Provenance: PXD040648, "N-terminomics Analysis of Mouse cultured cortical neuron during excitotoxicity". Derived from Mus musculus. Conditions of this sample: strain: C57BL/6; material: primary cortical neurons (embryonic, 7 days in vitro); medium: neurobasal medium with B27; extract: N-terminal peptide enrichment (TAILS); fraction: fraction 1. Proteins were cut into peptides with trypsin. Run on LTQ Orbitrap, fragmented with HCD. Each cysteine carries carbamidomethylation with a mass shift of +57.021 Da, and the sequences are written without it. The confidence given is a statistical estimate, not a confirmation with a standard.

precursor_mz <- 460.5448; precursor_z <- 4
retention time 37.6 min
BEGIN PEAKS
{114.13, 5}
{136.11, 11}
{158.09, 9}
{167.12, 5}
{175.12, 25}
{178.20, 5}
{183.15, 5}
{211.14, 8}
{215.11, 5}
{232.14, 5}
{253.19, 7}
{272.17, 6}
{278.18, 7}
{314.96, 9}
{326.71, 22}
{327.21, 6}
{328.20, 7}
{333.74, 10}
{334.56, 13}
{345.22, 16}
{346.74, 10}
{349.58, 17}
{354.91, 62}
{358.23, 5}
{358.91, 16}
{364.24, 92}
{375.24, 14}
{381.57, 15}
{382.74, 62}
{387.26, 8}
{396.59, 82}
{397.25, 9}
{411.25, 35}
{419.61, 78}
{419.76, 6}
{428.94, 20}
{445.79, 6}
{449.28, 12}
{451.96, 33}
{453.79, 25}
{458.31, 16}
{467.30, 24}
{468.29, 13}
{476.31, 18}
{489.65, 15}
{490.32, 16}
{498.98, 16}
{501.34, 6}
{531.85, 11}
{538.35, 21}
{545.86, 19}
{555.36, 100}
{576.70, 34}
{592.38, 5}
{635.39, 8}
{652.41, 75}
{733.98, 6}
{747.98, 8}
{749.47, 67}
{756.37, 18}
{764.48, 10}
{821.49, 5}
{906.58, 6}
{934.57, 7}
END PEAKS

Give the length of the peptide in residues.
Residue count: 17.

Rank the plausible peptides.
(me2)-PPK(me2)K(me2)GGDGIK(me2)PPPIIGR
Confidence: strong
Competing matches: none in contention

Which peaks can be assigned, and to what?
{"y(5)": 555.36, "b(10)+++": 364.24, "b(11)+++": 396.59, "y(6)": 652.41, "y(7)": 749.47, "b(7)++": 382.74, "b(8)++": 411.25, "y(1)": 175.12, "y(6)++": 326.71, "y(10)++": 538.35, "b(12)+++": 428.94, "b(10)++": 545.86, "y(3)": 345.22, "b(14)+++": 498.98, "y(4)": 458.31, "y(7)++": 375.24, "y(1)-NH3": 158.09, "b(14)++": 747.98, "int(PI)": 211.14, "y(6)-NH3": 635.39, "b(9)": 934.57, "y(5)++": 278.18, "y(3)-NH3": 328.20, "a(9)": 906.58, "int(PI-CO)": 183.15, "y(2)": 232.14, "y(2)-NH3": 215.11, "b(8)": 821.49}

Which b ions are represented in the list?
b7, b8, b9, b10, b11, b12 and b14.

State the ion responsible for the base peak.
At m/z 555.36: y(5), corresponding to the last 5 residues (PIIGR), charge 1+.

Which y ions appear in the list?
y1, y2, y3, y4, y5, y6, y7 and y10.

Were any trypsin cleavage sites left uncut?
Zero missed sites.